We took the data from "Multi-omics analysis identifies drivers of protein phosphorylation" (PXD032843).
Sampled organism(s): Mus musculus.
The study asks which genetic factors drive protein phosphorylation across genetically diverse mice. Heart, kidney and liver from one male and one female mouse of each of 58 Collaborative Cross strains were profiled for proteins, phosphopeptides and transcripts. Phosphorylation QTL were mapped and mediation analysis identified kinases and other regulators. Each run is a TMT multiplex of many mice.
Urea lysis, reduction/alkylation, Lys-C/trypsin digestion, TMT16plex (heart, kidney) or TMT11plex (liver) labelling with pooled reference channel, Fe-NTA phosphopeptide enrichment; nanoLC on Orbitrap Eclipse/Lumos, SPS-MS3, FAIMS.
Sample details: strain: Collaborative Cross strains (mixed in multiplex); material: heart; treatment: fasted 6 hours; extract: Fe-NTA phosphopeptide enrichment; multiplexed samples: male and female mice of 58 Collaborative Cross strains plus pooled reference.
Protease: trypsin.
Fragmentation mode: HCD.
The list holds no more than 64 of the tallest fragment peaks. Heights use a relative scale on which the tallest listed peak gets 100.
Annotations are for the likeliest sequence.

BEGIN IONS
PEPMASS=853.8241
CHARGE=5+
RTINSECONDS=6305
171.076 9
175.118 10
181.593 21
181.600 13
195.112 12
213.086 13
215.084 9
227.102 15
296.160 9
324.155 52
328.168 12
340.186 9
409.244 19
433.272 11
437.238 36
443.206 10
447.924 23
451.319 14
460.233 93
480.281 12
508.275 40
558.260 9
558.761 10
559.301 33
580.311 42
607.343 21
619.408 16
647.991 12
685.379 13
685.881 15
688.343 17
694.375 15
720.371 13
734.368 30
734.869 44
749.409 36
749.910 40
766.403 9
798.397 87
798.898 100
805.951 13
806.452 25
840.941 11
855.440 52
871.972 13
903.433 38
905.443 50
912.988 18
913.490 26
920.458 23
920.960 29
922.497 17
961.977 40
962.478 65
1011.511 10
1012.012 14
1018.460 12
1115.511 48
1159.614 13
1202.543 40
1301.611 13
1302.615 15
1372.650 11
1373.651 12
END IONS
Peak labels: 798.898 -> b12++ 13C, 460.233 -> y4, 798.397 -> b12++, 962.478 -> b15-NH3++, 324.155 -> PPE internal, 1115.511 -> y10, 734.869 -> b11++ 13C, 580.311 -> b9-H3PO4++, 749.910 -> b12-H3PO4++ 13C, 961.977 -> b15-H2O++, 508.275 -> PPEIA internal, 1202.543 -> y11, 903.433 -> y8, 437.238 -> PPEI internal, 749.409 -> b12-H3PO4++, 559.301 -> y5, 734.368 -> b11++, 920.960 -> b14++ 13C, 920.458 -> b14++, 607.343 -> PPEIAV internal, 922.497 -> b6, 688.343 -> y6, 1302.615 -> y12 13C, 685.881 -> b11-H3PO4++ 13C, 227.102 -> PE internal, 1012.012 -> b16-NH3++, 685.379 -> b11-H3PO4++, 213.086 -> PD internal, 805.951 -> b13-H3PO4++, 1159.614 -> b9-H3PO4, 1301.611 -> y12, 195.112 -> PP internal, 1373.651 -> y13 13C, 328.168 -> VPM internal, 1018.460 -> y9, 433.272 -> b2, 1372.650 -> y13, 558.761 -> y10++ 13C, 443.206 -> y4-NH3, 175.118 -> y1, 1011.511 -> b16-H2O++, 558.260 -> y10++, 340.186 -> PEI internal, 766.403 -> b5
Suggested sequence: [TMTpro]-GAFADRPAS[Phospho]PIQIMTVSTSAAPPEIAVSPDSQEVPMGR
Estimated confidence: 0.90
Chemical formula: C175[13C]7H296N47[15N]2O62PS2
Calculated monoisotopic mass: 4264.0870 Da
Error: -0.7 ppm
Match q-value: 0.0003
Residues whose order the peaks leave open: G1-A2, F3-D5, P7-I11, I13-M14, T15-I25, S31-Q32, P35-G37